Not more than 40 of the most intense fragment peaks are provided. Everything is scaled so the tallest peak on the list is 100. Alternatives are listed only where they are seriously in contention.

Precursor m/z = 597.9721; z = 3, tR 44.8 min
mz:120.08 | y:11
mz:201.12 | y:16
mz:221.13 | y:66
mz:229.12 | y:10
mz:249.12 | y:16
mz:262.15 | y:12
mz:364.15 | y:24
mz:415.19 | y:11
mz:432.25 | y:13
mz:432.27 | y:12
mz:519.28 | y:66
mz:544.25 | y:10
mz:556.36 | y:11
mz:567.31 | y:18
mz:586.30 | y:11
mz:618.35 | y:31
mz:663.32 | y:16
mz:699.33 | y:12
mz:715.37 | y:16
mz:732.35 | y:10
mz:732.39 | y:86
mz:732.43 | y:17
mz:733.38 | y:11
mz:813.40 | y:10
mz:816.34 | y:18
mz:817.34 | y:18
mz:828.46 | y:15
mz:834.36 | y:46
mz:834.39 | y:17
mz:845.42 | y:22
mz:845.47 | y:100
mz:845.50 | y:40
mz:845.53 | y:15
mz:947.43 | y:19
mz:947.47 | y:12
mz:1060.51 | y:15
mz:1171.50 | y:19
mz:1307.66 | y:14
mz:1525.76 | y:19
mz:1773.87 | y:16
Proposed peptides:
  TFDIDANGILNVSAVDK	near certain
Calculated mass: 1790.9050 Da
Error: -5.9 ppm
Cleavages seen: 8 of 16
Source protein: Heat shock cognate 71 kDa protein (HSPA8, P11142)
Position in protein: 477-493
Measured neutral mass: 1790.894 Da
Assigned peaks: {"immonium F": 120.08, "internal-DI-CO": 201.12, "a2": 221.13, "internal-DI": 229.12, "b2": 249.12, "b3": 364.15, "y4": 432.25, "y5": 519.28, "y6": 618.35, "y7-NH3": 715.37, "y7": 732.39, "b8-H2O": 816.34, "b8-NH3": 817.34, "y8-NH3": 828.46, "b8": 834.36, "y8": 845.47, "b10": 1060.51, "y15-H2O": 1525.76}

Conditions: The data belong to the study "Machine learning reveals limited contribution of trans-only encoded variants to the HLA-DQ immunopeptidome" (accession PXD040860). Derived from Homo sapiens. The sample: run type: fraction series; strain: IHW09090; material: HLA-homozygous B lymphoblastoid cells; medium: RPMI with 15% fetal bovine serum and sodium pyruvate; extract: HLA-DQ-bound peptides (SPVL3 antibody affinity eluate); fraction: RP-HPLC fraction 23. The peptides were not produced by a protease digestion step. Measured on TripleTOF 5600.